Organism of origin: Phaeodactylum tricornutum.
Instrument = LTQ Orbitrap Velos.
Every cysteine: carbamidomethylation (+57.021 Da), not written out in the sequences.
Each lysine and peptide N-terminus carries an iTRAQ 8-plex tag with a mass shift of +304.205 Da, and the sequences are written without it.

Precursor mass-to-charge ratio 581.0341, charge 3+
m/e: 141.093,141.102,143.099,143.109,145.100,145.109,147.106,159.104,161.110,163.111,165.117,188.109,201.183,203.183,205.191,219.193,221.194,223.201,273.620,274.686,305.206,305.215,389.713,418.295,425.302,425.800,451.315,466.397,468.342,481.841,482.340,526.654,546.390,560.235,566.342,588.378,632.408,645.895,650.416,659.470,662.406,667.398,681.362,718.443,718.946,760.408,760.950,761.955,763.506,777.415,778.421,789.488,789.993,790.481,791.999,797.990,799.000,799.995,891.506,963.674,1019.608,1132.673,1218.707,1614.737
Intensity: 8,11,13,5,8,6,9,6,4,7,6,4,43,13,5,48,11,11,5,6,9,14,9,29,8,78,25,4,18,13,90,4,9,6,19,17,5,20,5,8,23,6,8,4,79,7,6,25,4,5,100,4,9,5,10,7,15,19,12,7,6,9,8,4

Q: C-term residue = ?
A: K, lysine.

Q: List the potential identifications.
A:
* IKIPDDK 99%

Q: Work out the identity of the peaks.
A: cleaved tag = 305.22; y4++ = 389.71; b1 = 418.30; b2++ = 425.80; y1 = 451.32; b3++ = 482.34; int KI = 546.39; y2 = 566.34; b5++ = 588.38; b6++ = 645.90; y6++ = 662.41; y3 = 681.36; y4-H2O = 760.41; y4 = 778.42; y5 = 891.51; b3 = 963.67

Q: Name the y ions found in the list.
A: y1, y2, y3, y4, y5 and y6.